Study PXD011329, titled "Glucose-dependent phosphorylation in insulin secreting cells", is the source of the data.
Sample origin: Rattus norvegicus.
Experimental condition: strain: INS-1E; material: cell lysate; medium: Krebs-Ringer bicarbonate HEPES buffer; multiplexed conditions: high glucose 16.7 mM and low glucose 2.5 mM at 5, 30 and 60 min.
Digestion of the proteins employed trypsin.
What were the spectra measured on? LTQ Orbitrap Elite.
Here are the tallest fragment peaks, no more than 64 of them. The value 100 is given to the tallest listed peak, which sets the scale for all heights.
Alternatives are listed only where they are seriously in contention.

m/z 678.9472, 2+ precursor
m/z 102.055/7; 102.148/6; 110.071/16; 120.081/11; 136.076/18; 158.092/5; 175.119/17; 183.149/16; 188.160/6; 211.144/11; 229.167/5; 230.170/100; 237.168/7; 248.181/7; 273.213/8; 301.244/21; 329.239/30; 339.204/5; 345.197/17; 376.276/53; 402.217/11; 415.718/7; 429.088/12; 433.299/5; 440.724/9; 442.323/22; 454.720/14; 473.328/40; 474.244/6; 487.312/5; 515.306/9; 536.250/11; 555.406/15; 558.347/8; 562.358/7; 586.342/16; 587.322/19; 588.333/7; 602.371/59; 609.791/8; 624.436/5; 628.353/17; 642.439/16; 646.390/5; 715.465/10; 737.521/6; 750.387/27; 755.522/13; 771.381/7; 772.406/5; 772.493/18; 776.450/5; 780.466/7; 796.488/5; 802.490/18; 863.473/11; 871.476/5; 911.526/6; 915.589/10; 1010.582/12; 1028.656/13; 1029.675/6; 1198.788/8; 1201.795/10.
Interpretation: (+229.16)-VLLSLPEK(+229.16) (near certain, 99%)
Elemental formula: C58[13C]8H115N11[15N]2O16
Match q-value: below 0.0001
Taxon: Rattus norvegicus
Stretches of unproven order: P6-E7
Annotation: y(1) 376.276; y(3) 602.371; y(5) 802.490; y(7) 1028.656; b(1) 329.239; b(2) 442.323; b(3) 555.406; b(4) 642.439; b(5) 755.522; y(2)-18 487.312; a(1) 301.244; E immonium 102.055; cleaved tag 230.170